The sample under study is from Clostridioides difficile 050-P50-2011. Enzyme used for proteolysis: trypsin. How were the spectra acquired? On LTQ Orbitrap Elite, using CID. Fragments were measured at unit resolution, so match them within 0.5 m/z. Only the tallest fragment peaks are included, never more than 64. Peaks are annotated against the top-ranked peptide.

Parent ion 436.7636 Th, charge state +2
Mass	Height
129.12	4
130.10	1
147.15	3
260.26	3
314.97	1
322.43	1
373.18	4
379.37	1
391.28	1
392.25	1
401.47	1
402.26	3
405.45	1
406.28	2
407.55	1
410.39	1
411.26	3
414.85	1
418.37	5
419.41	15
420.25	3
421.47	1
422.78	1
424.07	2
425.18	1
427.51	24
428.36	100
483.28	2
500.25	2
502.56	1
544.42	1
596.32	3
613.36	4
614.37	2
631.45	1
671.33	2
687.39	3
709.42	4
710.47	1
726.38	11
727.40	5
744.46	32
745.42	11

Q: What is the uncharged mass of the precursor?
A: First m/z − 1.00728, then × 2: 871.513 Da.

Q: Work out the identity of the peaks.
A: 744.46 is y7+, 427.51 is parent-H2O++, 726.38 is b7+, 745.42 is y7+ iso1, 613.36 is b6+, 709.42 is b7-NH3+, 129.12 is y1-H2O+, 260.26 is y2+, 147.15 is y1+, 596.32 is b6-NH3+, 687.39 is y6+, 614.37 is b6+ iso1, 710.47 is b7-NH3+ iso1

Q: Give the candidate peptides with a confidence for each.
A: KGANEILK
Confidence in the match: 99%

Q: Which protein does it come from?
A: Polysaccharide deacetylase (pdaA_6, A0AB74R4C1), residues 135 to 142; it is shared, with other genes numbering 3.

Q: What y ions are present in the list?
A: y1, y2, y6 and y7.